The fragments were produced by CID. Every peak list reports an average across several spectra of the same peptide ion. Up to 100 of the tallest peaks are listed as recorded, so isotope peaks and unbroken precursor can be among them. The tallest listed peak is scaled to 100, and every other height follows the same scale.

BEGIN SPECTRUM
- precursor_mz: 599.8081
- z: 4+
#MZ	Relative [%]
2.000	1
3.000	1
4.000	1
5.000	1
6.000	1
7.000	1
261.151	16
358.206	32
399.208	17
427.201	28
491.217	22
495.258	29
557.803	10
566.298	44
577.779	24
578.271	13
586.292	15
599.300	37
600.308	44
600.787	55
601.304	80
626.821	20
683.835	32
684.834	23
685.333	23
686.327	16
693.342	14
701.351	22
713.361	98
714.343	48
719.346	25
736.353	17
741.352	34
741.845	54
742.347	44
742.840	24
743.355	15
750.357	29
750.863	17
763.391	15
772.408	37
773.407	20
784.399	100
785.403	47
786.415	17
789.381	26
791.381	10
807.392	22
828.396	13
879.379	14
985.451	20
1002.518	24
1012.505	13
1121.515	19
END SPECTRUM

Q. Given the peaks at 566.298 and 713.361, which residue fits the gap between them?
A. Delta = 147.063; match: phenylalanine (F) (residue mass 147.068).

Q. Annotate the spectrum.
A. [(261.151, "y2"), (358.206, "y3"), (495.258, "y4"), (566.298, "y5"), (713.361, "y6"), (784.399, "y7"), (1012.505, "y9"), (736.353, "b6"), (807.392, "b7"), (586.292, "b11++"), (750.357, "b14++"), (491.217, "b4-NH3"), (789.381, "b7-H2O"), (577.779, "b11-NH3++"), (626.821, "b12-H2O++"), (683.835, "b13-H2O++"), (741.352, "b14-H2O++"), (741.845, "b14-NH3++"), (427.201, "int. AFAH"), (742.347, "b14-NH3++ 13C"), (742.840, "b14-NH3++ 13C2"), (750.863, "b14++ 13C"), (785.403, "y7 13C"), (786.415, "y7 13C2")]

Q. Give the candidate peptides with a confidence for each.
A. QHLEIDAHIGGVNDIAFAHPNK, 0.99

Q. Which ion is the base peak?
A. Peak at m/z 784.399, assigned y7: the last 7 residues (AFAHPNK), charge 1+.

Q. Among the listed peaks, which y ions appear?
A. y2, y3, y4, y5, y6, y7 and y9.

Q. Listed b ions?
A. b6, b7, b11 and b14.